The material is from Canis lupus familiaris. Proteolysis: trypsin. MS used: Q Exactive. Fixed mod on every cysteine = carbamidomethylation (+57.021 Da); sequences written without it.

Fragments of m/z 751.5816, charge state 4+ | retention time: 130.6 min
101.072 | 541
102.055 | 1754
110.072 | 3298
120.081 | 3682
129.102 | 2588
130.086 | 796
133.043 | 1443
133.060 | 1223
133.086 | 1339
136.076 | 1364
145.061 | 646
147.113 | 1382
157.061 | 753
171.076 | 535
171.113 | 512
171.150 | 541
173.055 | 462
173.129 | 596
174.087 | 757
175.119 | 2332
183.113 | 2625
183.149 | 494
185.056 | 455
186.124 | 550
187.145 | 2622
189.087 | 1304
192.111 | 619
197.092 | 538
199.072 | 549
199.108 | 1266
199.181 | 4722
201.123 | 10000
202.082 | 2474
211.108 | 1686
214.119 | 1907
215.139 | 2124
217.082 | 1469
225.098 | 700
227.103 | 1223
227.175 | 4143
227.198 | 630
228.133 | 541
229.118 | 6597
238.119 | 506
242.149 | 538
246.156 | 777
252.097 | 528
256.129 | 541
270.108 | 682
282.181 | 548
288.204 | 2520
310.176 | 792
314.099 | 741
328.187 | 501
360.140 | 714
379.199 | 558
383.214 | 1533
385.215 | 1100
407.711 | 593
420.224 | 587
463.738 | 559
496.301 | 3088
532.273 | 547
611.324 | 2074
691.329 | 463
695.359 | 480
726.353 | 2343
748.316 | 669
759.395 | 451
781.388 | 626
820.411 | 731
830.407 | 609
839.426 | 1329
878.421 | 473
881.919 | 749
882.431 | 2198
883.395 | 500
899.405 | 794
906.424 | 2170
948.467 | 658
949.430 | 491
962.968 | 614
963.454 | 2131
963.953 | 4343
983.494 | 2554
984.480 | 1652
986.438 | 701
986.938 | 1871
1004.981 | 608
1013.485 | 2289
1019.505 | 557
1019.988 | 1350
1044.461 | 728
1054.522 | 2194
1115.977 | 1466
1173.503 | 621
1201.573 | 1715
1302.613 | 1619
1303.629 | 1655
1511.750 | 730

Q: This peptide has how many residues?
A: It contains 28 residues.

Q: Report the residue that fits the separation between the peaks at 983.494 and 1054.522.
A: Gap 71.028: alanine (A), residue mass 71.037.

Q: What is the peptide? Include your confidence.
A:
1. EVVNSEDGSDCGDLSHTFAGSLDDLHAR (very strong, 99%)

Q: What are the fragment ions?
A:
* 102.055 = a1
* 110.072 = imm. H
* 120.081 = imm. F
* 133.043 = imm. C(cam)
* 175.119 = y1
* 192.111 = y3++
* 201.123 = a2
* 211.108 = b2-H2O
* 229.118 = b2
* 246.156 = y2
* 310.176 = b3-H2O
* 328.187 = b3
* 383.214 = y3
* 420.224 = y7++
* 463.738 = y8++
* 496.301 = y4
* 611.324 = y5
* 726.353 = y6
* 820.411 = y15++
* 839.426 = y7
* 906.424 = y17++
* 983.494 = y9
* 986.438 = y18++
* 1054.522 = y10
* 1115.977 = y21++
* 1173.503 = y22++
* 1201.573 = y11